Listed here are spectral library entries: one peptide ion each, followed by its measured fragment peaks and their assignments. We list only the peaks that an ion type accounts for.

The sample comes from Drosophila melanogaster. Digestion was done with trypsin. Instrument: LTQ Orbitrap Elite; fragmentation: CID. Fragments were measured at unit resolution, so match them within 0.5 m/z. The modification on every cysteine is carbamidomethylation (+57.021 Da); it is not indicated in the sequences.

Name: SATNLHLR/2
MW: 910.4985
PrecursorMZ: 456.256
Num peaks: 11
175.10 9 y1
242.27 10 b3-H2O
288.35 31 y2
377.43 100 y6++
412.96 20 y7++
425.36 79 y3
538.32 43 y4
624.34 17 b6
652.47 31 y5
753.60 41 y6
754.60 16 y6 13C
Confidence: 0.99

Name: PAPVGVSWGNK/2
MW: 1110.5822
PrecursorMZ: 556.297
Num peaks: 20
169.14 6 b2
261.30 4 y2
318.32 2 y3
472.42 100 y9++
504.29 5 y4
508.03 9 y10++
521.23 7 b6
522.26 2 b6 13C
574.45 5 y5-NH3
591.42 11 y5
592.48 2 y5 13C
608.43 2 b7
690.52 4 y6
747.49 27 y7
748.45 4 y7 13C
846.61 5 y8
847.59 2 y8 13C
943.62 36 y9
944.71 8 y9 13C
1014.62 3 y10
Confidence: 0.99

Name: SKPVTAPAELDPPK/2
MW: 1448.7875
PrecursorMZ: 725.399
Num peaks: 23
244.28 7 y2
341.44 100 y3
456.40 6 y4
495.51 8 b5-H2O
566.51 7 b6-H2O
567.50 9 b6-NH3
569.58 6 y5
584.40 13 b6
618.00 60 y12++
664.44 9 b7-NH3
682.35 12 y13++
866.63 79 y8
867.80 19 y8 13C
937.77 39 y9
938.81 7 y9 13C
1038.67 54 y10
1039.74 26 y10 13C
1109.75 82 b11
1110.82 39 b11 13C
1137.87 9 y11
1138.84 8 y11 13C
1234.76 66 y12
1235.76 26 y12 13C
Confidence: 0.99